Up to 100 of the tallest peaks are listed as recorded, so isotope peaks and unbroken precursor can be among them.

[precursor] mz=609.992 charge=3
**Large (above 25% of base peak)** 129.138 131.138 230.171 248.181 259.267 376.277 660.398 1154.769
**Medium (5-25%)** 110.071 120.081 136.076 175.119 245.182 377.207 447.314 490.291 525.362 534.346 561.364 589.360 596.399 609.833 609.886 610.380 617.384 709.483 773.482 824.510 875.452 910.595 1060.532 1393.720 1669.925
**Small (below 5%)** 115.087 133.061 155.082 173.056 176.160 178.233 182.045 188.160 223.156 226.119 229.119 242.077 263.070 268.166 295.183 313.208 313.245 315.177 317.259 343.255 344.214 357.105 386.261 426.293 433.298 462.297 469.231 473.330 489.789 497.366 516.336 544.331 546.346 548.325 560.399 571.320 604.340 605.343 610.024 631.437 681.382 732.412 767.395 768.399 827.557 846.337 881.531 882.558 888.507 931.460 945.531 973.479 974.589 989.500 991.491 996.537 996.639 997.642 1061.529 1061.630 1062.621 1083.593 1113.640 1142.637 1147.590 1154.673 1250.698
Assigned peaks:
mz,ion
376.277,y1 +K[+229.1629]
447.314,y2 +A
534.346,y3 +S
681.382,y4 +M[+15.9949]
377.207,b1 +[+229.1629]-M[+15.9949]
490.291,b2 +L
589.360,b3 +V
660.398,b4 +A
773.482,b5 +I
888.507,b6 +D
945.531,b7 +G
1147.590,b9 +SD
516.336,y3-H2O
617.384,y4-CH4SO
732.412,y5-CH4SO
991.491,y8-CH4SO
426.293,b2-CH4SO
525.362,b3-CH4SO
596.399,b4-CH4SO
709.483,b5-CH4SO
824.510,b6-CH4SO
881.531,b7-CH4SO
1083.593,b9-CH4SO
462.297,a2
561.364,a3
230.171,whole tag
129.138,reporter
131.138,reporter
Candidates:
* [+229.1629]-M[+15.9949]LVAIDGSDM[+15.9949]SAK[+229.1629] (prob. 99%)
Chemical formula: C71[13C]8H136N16[15N]2O26S2 | Calculated mass: 1826.9524 Da | Intensity explained: 46% | Backbone bonds with an ion: 11 of 12 | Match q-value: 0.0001 | Measured neutral mass: 1826.954 Da | Residues the ladder does not order: S8-D9

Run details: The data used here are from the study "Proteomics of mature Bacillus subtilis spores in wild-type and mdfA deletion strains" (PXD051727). Sample from Bacillus subtilis PY79. Digestion: trypsin. Mass spectrometer: Orbitrap Fusion.